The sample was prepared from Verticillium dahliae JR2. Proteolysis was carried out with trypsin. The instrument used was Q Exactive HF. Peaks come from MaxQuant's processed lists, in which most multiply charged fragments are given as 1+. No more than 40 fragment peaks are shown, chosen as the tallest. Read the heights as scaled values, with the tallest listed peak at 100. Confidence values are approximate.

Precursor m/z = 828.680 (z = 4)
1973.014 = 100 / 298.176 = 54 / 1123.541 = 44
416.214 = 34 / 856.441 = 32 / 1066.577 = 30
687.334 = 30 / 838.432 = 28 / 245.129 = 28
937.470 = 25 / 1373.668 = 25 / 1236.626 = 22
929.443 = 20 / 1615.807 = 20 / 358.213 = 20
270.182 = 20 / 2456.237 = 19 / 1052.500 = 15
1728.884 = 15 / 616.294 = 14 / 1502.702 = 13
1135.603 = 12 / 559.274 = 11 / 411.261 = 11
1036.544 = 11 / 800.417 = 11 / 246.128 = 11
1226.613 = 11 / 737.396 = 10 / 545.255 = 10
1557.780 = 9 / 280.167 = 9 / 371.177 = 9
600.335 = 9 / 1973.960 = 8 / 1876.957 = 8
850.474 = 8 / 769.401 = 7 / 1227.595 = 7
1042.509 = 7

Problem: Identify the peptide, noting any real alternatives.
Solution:
- [+42.0106]-AAILDDKSPIC[+57.0215]IPFILEHLADHLAAEGPDK - 99%

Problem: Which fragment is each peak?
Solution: 245.129 int(PF); 270.182 a(3); 280.167 b(3)-H2O; 298.176 b(3); 358.213 int(IPF); 371.177 int(PIC[+57.0215]); 411.261 b(4); 416.214 y(4); 545.255 y(5); 600.335 int(PFILE); 616.294 y(6); 687.334 y(7); 737.396 int(PFILEH); 769.401 b(7); 800.417 y(8); 838.432 b(8)-H2O; 856.441 b(8); 937.470 y(9); 1052.500 y(10); 1066.577 b(10); 1123.541 y(11); 1226.613 b(11); 1236.626 y(12); 1373.668 y(13); 1502.702 y(14); 1615.807 y(15); 1728.884 y(16); 1973.014 y(18); 2456.237 y(22)

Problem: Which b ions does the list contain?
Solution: b3, b4, b7, b8, b10 and b11.